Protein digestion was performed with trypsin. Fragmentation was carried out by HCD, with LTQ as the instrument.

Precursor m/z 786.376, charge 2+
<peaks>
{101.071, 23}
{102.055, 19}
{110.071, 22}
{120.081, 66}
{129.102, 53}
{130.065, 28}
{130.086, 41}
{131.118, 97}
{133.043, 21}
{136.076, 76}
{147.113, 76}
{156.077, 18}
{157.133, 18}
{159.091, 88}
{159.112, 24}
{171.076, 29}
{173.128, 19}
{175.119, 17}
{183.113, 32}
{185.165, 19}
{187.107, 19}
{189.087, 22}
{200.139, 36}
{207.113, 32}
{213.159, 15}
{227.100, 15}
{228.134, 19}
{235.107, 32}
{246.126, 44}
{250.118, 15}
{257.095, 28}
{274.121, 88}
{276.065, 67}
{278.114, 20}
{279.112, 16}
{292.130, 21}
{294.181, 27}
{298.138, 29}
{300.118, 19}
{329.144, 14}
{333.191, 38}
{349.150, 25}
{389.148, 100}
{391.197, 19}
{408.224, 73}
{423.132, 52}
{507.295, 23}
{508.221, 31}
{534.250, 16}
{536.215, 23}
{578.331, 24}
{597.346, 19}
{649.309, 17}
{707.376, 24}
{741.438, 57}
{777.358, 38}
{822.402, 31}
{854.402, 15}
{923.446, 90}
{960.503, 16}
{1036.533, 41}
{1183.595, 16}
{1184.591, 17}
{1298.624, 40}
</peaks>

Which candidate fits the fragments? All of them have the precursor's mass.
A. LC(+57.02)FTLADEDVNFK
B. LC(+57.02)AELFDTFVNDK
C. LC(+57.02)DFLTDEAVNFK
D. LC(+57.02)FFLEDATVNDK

Answer: C, LC(+57.02)DFLTDEAVNFK.

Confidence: 99%
What each peak is:
m/z 102.06: imm(E)
m/z 120.08: imm(F)
m/z 129.10: y1-H2O
m/z 130.09: y1-NH3
m/z 133.04: imm(C(cam))
m/z 147.11: y1
m/z 246.13: a2
m/z 274.12: b2
m/z 276.07: internal C(+57.02)D
m/z 294.18: y2
m/z 389.15: b3
m/z 391.20: y3-NH3
m/z 408.22: y3
m/z 423.13: internal C(+57.02)DF
m/z 507.30: y4
m/z 508.22: a4
m/z 536.22: b4
m/z 578.33: y5
m/z 649.31: b5
m/z 707.38: y6
m/z 777.36: prec-H2O^2
m/z 822.40: y7
m/z 923.45: y8
m/z 1036.53: y9
m/z 1183.60: y10
m/z 1184.59: y10+i
m/z 1298.62: y11